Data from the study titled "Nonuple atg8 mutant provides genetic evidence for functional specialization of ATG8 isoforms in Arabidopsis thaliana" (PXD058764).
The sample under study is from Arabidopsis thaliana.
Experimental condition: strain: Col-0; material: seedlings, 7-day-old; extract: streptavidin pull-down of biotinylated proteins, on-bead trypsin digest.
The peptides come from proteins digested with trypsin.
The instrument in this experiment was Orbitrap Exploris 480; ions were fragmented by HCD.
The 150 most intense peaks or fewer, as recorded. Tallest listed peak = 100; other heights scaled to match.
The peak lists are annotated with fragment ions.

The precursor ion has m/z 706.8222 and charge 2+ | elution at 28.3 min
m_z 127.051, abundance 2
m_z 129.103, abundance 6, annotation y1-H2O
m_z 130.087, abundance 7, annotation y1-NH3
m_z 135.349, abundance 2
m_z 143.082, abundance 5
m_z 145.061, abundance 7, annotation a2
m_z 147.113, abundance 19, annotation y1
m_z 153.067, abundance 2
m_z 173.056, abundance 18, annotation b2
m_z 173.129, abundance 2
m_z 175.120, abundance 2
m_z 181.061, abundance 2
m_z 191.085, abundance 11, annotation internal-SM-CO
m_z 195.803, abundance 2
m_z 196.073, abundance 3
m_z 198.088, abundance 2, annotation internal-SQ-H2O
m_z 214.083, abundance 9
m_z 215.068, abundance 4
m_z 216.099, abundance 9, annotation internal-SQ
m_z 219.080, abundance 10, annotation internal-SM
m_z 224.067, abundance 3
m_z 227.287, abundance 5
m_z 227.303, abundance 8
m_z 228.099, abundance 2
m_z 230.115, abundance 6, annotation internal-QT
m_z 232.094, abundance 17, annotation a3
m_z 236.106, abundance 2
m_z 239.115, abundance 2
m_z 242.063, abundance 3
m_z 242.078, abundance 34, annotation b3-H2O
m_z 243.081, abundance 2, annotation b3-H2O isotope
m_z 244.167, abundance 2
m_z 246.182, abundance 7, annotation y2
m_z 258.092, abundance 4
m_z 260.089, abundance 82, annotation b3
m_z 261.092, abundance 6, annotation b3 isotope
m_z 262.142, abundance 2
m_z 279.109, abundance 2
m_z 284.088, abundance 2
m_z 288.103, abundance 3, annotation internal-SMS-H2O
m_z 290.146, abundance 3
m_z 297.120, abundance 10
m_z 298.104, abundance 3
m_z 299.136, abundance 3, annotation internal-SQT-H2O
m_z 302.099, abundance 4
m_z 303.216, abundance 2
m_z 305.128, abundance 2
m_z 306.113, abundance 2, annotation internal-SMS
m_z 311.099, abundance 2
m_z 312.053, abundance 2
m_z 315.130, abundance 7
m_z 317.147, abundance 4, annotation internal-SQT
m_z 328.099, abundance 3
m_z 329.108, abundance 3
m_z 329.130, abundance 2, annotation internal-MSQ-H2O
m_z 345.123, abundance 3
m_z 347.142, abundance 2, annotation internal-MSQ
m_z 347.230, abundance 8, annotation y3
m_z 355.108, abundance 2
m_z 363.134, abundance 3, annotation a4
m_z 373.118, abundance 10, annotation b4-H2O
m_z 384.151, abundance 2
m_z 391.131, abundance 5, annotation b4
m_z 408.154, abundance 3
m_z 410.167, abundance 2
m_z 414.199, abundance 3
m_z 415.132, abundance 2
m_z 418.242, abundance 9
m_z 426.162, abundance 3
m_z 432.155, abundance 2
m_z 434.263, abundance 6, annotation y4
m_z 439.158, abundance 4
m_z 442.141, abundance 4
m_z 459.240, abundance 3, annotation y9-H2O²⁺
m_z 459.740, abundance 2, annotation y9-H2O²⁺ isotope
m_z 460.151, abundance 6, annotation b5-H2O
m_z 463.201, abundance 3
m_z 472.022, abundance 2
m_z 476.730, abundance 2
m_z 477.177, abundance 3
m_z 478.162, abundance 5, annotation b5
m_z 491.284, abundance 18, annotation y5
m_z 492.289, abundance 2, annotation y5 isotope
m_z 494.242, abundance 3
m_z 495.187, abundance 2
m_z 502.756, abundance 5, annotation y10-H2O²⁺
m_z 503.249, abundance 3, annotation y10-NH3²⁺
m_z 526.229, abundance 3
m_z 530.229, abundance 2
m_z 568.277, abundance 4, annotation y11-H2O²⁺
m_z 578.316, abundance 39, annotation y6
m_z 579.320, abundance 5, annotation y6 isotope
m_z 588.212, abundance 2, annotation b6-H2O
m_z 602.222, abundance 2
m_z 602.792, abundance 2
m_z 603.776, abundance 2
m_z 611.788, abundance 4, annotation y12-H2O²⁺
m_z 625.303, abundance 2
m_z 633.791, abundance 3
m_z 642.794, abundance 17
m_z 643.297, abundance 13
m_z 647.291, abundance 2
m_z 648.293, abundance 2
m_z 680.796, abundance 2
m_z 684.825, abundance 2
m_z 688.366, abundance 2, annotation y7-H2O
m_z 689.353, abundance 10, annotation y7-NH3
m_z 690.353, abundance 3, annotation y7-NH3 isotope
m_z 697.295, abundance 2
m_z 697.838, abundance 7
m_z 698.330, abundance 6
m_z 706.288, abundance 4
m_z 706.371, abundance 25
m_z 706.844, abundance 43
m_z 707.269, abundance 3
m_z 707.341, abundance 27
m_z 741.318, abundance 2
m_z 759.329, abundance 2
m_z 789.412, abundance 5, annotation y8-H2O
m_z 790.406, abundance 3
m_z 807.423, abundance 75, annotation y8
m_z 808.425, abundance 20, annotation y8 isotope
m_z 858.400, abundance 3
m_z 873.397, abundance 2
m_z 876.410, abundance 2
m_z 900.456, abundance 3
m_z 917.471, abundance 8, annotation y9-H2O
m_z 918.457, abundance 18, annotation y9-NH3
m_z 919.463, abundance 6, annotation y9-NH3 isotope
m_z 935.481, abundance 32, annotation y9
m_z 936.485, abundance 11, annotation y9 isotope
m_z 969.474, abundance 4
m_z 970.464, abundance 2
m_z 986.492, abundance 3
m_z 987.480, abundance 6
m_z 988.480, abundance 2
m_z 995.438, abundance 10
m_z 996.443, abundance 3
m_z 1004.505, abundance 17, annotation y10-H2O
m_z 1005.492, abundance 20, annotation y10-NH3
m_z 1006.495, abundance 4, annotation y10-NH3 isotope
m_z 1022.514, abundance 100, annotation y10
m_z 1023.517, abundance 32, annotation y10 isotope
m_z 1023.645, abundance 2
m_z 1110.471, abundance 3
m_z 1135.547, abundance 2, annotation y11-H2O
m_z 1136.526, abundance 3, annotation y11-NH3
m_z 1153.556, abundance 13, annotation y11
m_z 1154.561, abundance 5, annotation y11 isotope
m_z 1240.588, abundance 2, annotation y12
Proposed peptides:
* DGSMSQTQSGSTVK (confident, 99%)
Chemical formula: C54H93N17O25S
Monoisotopic mass: 1411.6249 Da
Precursor mass error: +3.5 ppm
Cleavages seen: 11 of 13
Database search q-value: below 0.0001
Organism: Achromobacter lyticus
Neutral mass: 1411.630 Da
Termini: one end was not made by the enzyme
Order taken from the database: D1-G2, T7-Q8